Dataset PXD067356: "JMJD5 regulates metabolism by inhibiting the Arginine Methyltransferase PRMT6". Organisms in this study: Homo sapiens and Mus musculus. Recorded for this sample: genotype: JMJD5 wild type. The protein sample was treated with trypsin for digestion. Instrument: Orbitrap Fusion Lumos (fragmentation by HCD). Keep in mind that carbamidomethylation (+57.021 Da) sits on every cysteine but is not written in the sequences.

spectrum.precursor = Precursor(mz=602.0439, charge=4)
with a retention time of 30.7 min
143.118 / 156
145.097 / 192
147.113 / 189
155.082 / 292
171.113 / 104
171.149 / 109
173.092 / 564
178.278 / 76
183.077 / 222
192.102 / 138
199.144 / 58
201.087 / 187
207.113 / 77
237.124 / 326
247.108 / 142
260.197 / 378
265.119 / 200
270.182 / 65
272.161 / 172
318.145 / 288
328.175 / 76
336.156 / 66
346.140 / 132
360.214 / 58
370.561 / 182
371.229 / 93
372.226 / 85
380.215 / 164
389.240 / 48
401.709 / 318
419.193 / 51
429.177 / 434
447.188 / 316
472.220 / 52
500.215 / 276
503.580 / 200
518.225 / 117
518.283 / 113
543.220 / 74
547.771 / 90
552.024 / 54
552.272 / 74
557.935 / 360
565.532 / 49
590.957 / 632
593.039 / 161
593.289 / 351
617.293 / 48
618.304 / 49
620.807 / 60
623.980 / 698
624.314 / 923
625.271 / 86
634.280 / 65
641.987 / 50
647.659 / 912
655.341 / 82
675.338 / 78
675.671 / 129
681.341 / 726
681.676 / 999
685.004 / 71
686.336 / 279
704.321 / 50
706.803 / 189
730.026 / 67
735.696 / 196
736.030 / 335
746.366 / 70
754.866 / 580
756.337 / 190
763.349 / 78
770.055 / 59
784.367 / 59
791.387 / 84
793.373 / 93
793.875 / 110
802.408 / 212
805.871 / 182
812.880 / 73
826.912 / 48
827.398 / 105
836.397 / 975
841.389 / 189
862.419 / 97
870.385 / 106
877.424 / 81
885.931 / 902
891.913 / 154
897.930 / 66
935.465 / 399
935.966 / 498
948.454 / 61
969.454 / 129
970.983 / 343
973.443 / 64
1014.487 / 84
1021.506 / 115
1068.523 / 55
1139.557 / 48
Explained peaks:
147.113: y1 +K
260.197: y2 +I
389.240: y3 +E
518.283: y4 +E
655.341: y5 +H
328.175: y5 2+
802.408: y6 +F
401.709: y6 2+
1014.487: y8 +PD
686.336: y11 2+ +NRS
754.866: y12 2+ +H
503.580: y12 3+
836.397: y13 2+ +Y
557.935: y13 3+
885.931: y14 2+ +V
590.957: y14 3+
935.465: y15 2+ +V
623.980: y15 3+
970.983: y16 2+ +A
647.659: y16 3+
1021.506: y17 2+ +T
681.341: y17 3+
735.696: y18 3+ +Y
552.024: y18 4+
201.087: b2 +EA
371.229: y3-H2O
620.807: y10-NH3 2+
827.398: y13-H2O 2+
877.424: y14-NH3 2+
183.077: b2-H2O
346.140: b3-H2O
447.188: b4-H2O
518.225: b5-H2O
617.293: b6-H2O
793.373: b14-H2O 2+
173.092: a2
336.156: a3
143.118: internal AV-CO
171.113: internal AV
171.149: internal VV-CO
199.144: internal VV
237.124: internal YT-CO
247.108: internal YT-H2O
265.119: internal YT
270.182: internal AVV
272.161: internal TAV
543.220: internal FHEE
552.272: y18 4+ 13C
624.314: y15 3+ 13C
681.676: y17 3+ 13C
736.030: y18 3+ 13C
793.875: b14-H2O 2+ 13C
935.966: y15 2+ 13C
Leading candidate: EAYTAVVYHNRSPDFHEEIK
Confidence: confident
Other candidates: none close
Mods: none; Chemical formula: C108H157N29O34; Calculated mass: 2404.1448 Da; Share of listed intensity explained: 73%; Precursor neutral mass: 2404.146 Da